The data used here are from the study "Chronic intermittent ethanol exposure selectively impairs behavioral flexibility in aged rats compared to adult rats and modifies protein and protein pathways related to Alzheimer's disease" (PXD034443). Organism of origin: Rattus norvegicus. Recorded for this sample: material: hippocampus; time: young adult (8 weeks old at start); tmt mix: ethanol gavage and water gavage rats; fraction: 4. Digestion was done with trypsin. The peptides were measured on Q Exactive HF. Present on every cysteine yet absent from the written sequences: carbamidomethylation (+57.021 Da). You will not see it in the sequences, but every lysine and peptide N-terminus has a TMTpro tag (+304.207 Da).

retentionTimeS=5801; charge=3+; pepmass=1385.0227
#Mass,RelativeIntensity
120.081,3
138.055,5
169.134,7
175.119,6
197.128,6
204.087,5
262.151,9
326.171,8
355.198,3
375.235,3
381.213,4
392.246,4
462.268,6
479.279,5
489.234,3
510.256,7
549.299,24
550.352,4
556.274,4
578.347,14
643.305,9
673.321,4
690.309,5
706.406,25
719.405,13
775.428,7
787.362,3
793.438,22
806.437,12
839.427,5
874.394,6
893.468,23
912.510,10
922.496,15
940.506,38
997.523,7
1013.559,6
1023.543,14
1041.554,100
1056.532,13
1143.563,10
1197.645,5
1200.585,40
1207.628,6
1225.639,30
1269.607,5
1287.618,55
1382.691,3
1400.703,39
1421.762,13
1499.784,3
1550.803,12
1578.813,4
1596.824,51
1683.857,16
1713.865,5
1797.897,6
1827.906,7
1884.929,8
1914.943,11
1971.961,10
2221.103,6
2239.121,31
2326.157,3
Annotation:
175.119 → y(1) +R
262.151 → y(2) +S
375.235 → y(3) +L
462.268 → y(4) +S
549.299 → y(5) +S
719.405 → y(7) +GI
806.437 → y(8) +S
893.468 → y(9) +S
1056.532 → y(10) +Y
1143.563 → y(11) +S
1200.585 → y(12) +G
1287.618 → y(13) +S
1400.703 → y(14) +L
1596.824 → y(16) +PV
1683.857 → y(17) +S
1797.897 → y(18) +N
1884.929 → y(19) +S
1971.961 → y(20) +S
2239.121 → y(23) +PGL
2326.157 → y(24) +S
392.246 → b(1) +S
479.279 → b(2) +S
578.347 → b(3) +V
706.406 → b(4) +Q
793.438 → b(5) +S
940.506 → b(6) +F
1041.554 → b(7) +T
1225.639 → b(9) +PS
1421.762 → b(11) +PV
1550.803 → b(12) +E
1713.865 → b(13) +Y
1827.906 → b(14) +N
1914.943 → b(15) +S
1269.607 → y(13)-H2O
1382.691 → y(14)-H2O
1578.813 → y(16)-H2O
2221.103 → y(23)-H2O
775.428 → b(5)-H2O
922.496 → b(6)-H2O
1023.543 → b(7)-H2O
1207.628 → b(9)-H2O
550.352 → a(3)
912.510 → a(6)
1013.559 → a(7)
1197.645 → a(9)
169.134 → internal-PV-CO
197.128 → internal-PV
326.171 → internal-PVE
355.198 → internal-SPGL
381.213 → internal-PSPV
489.234 → internal-PVEY
510.256 → internal-PSPVE
556.274 → internal-PGLSSN
673.321 → internal-PSPVEY
690.309 → internal-PVEYNS
120.081 → Imm-F
Interpretation: SSVQSFTPSPVEYNSPGLSSNSPVLSGSYSSGISSLSR [secure]
Modifications: only the fixed ones
Molecular formula: C173[13C]7H283N45[15N]2O65
Theoretical neutral mass: 4152.0460 Da
Precursor error: +0.1 ppm
Bond coverage: 31 of 37
Protein match: Dedicator of cytokinesis protein 4 (Dock4, A0A8I5ZNR8)
Position in protein: 1828-1865
Precursor neutral mass: 4152.046 Da